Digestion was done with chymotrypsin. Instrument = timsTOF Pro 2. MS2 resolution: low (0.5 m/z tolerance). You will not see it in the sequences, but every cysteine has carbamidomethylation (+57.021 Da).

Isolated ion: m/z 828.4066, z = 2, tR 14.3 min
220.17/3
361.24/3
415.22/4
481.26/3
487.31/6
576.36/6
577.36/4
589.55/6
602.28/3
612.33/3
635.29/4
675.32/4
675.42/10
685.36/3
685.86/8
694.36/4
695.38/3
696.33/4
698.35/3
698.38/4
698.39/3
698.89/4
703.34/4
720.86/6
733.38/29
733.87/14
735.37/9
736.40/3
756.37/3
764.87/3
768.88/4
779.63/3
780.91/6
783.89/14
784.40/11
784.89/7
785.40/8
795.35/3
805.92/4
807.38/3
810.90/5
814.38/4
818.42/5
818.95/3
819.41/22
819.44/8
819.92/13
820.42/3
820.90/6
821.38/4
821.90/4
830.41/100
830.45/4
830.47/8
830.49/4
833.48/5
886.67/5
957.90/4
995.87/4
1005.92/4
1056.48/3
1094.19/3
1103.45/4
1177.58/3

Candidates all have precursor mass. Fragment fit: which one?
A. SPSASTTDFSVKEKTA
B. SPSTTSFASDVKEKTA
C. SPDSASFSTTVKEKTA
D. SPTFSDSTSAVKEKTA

Choose D, SPTFSDSTSAVKEKTA. Per candidate, the matched b and y ions number 6 for A, 7 for B, 8 for C and 10 for D.

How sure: almost certain, 99%
Peaks accounted for: 576.36 is y5; 675.42 is y6; 833.48 is y8; 635.29 is b6; 733.38 is b14^2+; 783.89 is b15^2+; 415.22 is b4-18; 694.36 is a7; 819.41 is prec-18^2+